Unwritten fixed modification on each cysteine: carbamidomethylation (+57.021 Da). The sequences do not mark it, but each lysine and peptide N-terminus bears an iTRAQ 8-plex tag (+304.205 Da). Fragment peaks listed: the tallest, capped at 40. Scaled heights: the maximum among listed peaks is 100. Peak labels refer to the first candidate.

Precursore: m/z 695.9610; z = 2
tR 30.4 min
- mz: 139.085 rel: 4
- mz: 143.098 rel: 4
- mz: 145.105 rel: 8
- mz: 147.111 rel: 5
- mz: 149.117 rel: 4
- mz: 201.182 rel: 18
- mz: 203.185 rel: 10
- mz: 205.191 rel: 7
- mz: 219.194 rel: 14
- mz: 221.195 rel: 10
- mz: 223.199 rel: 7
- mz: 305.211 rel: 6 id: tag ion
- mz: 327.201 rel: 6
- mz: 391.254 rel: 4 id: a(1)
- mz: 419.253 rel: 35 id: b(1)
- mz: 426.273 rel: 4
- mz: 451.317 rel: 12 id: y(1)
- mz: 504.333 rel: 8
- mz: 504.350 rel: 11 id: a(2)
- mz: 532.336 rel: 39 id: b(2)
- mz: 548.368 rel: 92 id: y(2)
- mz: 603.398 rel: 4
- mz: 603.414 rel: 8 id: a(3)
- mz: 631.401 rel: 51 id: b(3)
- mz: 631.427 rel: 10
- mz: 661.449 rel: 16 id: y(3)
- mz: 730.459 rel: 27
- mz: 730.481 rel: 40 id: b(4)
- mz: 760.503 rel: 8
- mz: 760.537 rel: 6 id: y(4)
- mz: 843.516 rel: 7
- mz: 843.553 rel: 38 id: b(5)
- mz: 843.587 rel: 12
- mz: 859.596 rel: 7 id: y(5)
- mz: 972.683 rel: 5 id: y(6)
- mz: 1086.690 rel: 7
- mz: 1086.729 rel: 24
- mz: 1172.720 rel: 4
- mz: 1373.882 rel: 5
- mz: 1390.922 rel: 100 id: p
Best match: NLVVIPK
Conf.: almost certain
Mods: only the fixed ones
Theoretical neutral mass: 1389.9169 Da
Mass error: -6.8 ppm
Cleavages seen: 6 of 6
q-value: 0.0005
Protein match: NADP-dependent oxidoreductase domain-containing protein (AKR1B1, A0ABI7WVV1)
Protein's organism: Felis catus
Observed mass: 1389.907 Da

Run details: The sample analysed here came from Felis catus. Cats were orally infected with Toxoplasma gondii PRU cysts or given PBS, and six organs were harvested on day 7 post-infection. iTRAQ 8-plex proteomics compared infected and control cats in each organ. Protein digestion was performed with trypsin. What were the spectra measured on? TripleTOF 5600.